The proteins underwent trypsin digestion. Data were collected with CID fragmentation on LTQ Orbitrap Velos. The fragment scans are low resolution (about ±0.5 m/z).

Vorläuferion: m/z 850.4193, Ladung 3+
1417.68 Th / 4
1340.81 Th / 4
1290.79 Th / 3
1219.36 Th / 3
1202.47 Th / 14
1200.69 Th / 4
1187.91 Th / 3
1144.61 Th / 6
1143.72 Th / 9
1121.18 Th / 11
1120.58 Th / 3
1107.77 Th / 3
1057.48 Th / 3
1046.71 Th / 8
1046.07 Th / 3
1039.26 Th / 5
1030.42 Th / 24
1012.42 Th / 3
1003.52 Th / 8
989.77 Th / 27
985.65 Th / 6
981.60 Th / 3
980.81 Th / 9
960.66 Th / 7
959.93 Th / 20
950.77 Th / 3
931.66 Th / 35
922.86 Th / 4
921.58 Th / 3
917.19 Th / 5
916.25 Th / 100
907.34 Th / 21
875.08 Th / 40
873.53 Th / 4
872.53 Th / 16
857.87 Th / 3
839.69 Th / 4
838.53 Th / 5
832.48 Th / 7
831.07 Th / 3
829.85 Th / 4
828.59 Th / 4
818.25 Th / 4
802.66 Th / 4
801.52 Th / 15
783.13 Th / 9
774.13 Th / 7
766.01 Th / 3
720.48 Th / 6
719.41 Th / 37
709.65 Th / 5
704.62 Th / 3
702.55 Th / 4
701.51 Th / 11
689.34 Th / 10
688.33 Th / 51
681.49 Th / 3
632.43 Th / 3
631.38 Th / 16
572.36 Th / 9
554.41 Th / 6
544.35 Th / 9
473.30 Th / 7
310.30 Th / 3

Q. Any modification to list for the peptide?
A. No modification to report.

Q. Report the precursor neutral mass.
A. Applying (m/z − 1.00728) × 3 yields 2548.236 Da.

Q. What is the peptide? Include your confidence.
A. ESLELFPEDQQTFLALGSAYYK (prob. 0.99)

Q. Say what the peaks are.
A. 310.30 (y2+), 473.30 (y3+), 544.35 (y4+), 631.38 (y5+), 688.33 (y6+), 801.52 (y7+), 872.53 (y8+), 985.65 (y9+), 681.49 (y12++), 916.25 (y16++), 989.77 (y17++), 1046.07 (y18++), 572.36 (b5+), 719.41 (b6+), 1417.68 (b12+), 783.13 (b13++), 875.08 (b15++), 931.66 (b16++), 959.93 (b17++), 1003.52 (b18++), 1039.26 (b19++), 1120.58 (b20++), 1202.47 (b21++), 980.81 (y17-H2O++), 554.41 (b5-H2O+), 701.51 (b6-H2O+), 907.34 (y16-H2O++ or y16-NH3++), 632.43 (y5+ 13C), 689.34 (y6+ 13C), 702.55 (b6-H2O+ 13C), 720.48 (b6+ 13C), 802.66 (y7+ 13C), 873.53 (y8+ 13C)

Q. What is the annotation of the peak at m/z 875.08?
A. m/z 875.08, ion b15++, the first 15 residues (ESLELFPEDQQTFLA), charge 2+.

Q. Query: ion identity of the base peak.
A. The signal at m/z 916.25 corresponds to y16++, namely the last 16 residues (PEDQQTFLALGSAYYK), charge 2+.

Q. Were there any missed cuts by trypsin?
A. Count: 0.